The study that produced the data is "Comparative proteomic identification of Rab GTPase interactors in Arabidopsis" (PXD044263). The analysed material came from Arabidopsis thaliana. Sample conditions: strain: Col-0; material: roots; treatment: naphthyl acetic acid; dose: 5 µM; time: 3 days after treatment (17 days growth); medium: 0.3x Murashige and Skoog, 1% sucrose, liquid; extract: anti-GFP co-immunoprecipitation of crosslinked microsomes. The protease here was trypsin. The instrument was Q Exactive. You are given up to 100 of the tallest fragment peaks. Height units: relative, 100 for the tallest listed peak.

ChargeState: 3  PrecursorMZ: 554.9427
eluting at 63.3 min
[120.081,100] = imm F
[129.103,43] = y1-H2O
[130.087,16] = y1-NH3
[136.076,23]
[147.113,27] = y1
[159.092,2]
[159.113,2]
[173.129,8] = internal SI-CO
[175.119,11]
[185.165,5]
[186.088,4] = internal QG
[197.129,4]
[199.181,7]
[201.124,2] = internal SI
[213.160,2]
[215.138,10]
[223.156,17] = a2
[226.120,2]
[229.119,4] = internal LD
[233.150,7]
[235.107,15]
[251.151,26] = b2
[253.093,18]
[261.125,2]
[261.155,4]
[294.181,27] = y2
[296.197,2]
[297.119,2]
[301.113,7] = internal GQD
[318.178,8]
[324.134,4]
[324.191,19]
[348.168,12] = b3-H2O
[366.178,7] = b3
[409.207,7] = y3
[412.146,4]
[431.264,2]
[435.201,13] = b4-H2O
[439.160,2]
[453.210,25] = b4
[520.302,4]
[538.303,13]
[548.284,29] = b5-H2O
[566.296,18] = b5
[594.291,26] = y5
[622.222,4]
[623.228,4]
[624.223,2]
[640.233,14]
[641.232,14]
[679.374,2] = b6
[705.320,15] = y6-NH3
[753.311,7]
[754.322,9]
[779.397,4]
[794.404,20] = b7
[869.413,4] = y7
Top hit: HLDSILDFQGQDFK
Confidence: 0.99
Other candidates: none
Chemical formula: C75H111N19O24; Explained intensity: 66%; Backbone bonds with an ion: 10 of 13; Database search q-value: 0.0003; Order taken from the database: H1-L2, F8-Q9, G10-Q11